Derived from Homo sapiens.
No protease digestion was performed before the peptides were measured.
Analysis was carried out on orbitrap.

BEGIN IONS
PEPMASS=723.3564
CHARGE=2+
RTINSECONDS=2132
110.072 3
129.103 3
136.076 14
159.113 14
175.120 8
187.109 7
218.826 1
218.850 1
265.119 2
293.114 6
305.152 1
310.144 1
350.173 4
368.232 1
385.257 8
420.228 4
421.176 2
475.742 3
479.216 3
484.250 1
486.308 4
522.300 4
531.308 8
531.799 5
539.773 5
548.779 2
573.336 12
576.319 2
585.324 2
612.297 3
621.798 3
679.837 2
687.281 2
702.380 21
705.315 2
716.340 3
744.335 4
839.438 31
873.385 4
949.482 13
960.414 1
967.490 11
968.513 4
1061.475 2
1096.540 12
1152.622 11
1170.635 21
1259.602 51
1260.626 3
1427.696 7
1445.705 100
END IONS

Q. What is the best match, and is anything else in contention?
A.
1) SVYEQHESTPLR, high, 99%

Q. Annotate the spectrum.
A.
1445.705 → parent
1259.602 → y10
839.438 → y7
702.380 → y6
136.076 → imm Y
159.113 → a2
949.482 → y8-H2O
573.336 → y5
1096.540 → y9
967.490 → y8
385.257 → y3
175.120 → y1
187.109 → b2
293.114 → int. YE
539.773 → y9-H2O++
350.173 → b3
420.228 → y7++
486.308 → y4
744.335 → b6
873.385 → b7
110.072 → imm H
716.340 → a6
479.216 → b4
621.798 → y10-NH3++
475.742 → y8-NH3++
265.119 → int. YE-CO
679.837 → y11++
421.176 → int. YEQ
548.779 → y9++
368.232 → y3-NH3
484.250 → y8++
960.414 → b8

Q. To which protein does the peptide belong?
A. Fibronectin (FN1, P02751), residues 1431 to 1442.

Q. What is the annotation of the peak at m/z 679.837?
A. The annotation at m/z 679.837 is y11++, which stands for the last 11 residues (VYEQHESTPLR), charge 2+.